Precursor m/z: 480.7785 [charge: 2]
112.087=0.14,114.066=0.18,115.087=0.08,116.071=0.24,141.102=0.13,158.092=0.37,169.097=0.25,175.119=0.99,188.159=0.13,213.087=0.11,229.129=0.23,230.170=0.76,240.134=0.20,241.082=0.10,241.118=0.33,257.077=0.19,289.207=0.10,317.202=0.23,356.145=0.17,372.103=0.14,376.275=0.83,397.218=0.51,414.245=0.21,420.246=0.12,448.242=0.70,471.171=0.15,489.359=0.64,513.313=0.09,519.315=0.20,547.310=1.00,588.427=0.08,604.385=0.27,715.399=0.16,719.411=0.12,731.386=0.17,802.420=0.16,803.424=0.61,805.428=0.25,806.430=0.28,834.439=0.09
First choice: [TMT6plex]-SMVPAAR
Certainty: firm, 98%
Elemental formula: C38[13C]4H74N11[15N]O11S
Calculated mass: 959.5425 Da
Precursor mass error: -0.1 ppm
Explained intensity: 55%
Cleavages seen: 5 of 6
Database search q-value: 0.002
Measured neutral mass: 959.542 Da
Peptide ends: one end was not made by the enzyme
Order taken from the database: P4-A5
Interpreted peaks: 112.09 (Imm-R-NH3) | 141.10 (internal PA-CO) | 158.09 (y1-NH3) | 169.10 (internal PA) | 175.12 (y1) | 229.13 (y2-NH3) | 230.17 (tag ion) | 240.13 (internal PAA) | 289.21 (a1) | 317.20 (b1) | 397.22 (y4-NH3) | 414.25 (y4) | 420.25 (a2) | 448.24 (b2) | 513.31 (y5) | 519.32 (a3) | 547.31 (b3) | 715.40 (b5)

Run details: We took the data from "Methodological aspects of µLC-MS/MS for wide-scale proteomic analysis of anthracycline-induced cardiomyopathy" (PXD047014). Taxonomy: Oryctolagus cuniculus. Conditions of this sample: strain: New Zealand White; material: left ventricular myocardium; tmt channels: daunorubicin-treated and saline control, 3 animals each. The protease used was trypsin. Instrument: Q Exactive (fragmentation by HCD).